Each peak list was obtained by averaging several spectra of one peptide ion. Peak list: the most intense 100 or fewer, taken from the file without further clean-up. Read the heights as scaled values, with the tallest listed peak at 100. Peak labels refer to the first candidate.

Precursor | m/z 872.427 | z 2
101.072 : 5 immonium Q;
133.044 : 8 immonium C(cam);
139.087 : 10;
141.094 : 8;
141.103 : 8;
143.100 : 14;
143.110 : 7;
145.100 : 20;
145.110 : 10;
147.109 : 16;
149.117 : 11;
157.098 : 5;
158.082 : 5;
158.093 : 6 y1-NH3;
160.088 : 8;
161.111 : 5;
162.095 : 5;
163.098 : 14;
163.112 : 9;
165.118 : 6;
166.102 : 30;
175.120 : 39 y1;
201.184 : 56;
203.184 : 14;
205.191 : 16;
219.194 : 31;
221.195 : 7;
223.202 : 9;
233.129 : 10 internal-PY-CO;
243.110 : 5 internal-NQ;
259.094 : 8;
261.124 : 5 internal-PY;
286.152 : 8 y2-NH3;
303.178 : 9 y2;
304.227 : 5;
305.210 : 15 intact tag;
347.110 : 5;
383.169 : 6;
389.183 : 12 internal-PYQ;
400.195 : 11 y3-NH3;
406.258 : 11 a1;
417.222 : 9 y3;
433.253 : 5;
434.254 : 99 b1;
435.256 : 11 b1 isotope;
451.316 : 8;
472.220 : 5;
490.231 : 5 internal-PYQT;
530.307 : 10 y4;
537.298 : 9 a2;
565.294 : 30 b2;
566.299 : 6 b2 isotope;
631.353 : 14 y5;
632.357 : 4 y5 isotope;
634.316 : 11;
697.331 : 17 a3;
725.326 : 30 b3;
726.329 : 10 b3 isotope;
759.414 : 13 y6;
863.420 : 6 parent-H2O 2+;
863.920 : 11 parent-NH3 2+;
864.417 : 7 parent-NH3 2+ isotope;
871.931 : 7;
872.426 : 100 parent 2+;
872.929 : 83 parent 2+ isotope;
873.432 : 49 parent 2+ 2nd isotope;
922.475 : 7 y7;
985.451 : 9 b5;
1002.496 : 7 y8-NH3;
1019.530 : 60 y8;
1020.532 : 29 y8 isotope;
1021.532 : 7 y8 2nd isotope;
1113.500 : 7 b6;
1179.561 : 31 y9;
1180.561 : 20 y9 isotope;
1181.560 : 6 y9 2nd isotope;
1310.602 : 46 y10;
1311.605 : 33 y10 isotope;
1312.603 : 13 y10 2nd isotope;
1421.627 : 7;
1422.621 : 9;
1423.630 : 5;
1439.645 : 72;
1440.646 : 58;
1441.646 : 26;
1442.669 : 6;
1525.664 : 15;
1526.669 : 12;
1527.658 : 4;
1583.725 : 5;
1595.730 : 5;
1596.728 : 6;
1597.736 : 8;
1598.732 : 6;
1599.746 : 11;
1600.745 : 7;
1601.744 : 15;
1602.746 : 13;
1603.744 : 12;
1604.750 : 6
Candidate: [+304.2054]-EMC[+57.0215]PYQTLNQR
Confidence: near certain
Other contenders: n/a
PTMs: an iTRAQ 8-plex tag on the N-terminus and carbamidomethylation on C3
Intensity explained: 57%
Bonds covered: 10 of 10
Taxon: Escherichia coli
Order not fixed by the main ion series: none

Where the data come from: Sampled organism(s): Escherichia coli. The fragmentation method was HCD.